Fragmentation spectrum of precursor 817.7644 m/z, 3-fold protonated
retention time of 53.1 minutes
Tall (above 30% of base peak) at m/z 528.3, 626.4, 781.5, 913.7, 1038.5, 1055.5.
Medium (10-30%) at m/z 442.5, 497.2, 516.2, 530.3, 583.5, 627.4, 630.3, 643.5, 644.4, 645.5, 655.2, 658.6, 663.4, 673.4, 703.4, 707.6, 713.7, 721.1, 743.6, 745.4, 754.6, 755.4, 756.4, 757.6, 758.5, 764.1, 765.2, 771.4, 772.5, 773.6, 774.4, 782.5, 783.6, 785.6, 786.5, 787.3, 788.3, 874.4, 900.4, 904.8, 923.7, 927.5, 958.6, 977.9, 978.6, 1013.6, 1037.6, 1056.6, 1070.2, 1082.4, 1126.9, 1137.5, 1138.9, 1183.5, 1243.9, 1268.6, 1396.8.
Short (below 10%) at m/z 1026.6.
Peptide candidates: {"AQILAEPEWVMQPSIDIQLNR": "99%"}
Precursor mass error: +3.5 ppm
Matched intensity: 47%
Bond coverage: 13 of 20
Protein match: Matrix-remodeling-associated protein 5 (MXRA5, Q9NR99)
Species: Homo sapiens
Measured neutral mass: 2450.271 Da
Order not fixed by the main ion series: A1-Q2, P7-W9, V10-M11, S14-I15, Q18-L19, N20-R21
Marked peaks: 913.7: y15 2+ | 1055.5: y9 | 528.3: y9 2+ | 626.4: b6 | 1038.5: b9 | 1070.2: y18 2+ | 1396.8: b12 | 707.6: y12 2+ | 1126.9: y19 2+ | 758.5: y6 | 977.9: y16 2+ | 1082.4: b19 2+ | 1013.6: y17 2+ | 1056.6: y9 isotope | 958.6: y8 | 627.4: b6 isotope | 643.5: y5 | 530.3: y4 | 1268.6: b11 | 1037.6: y9-H2O

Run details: The sample was obtained from Homo sapiens. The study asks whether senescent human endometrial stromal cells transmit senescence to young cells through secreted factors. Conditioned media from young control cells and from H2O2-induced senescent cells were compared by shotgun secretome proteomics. Conditions of this sample: strain: endometrial stromal cells from menstrual blood; material: conditioned medium (secretome); treatment: sublethal H2O2 oxidative stress (senescent); time: 7 days after oxidative stress; medium: serum-free DMEM/F12, 16 h conditioning. Proteins were proteolysed with trypsin. Measured on LTQ Orbitrap Velos. Expect fragment mass errors of up to 0.5 m/z.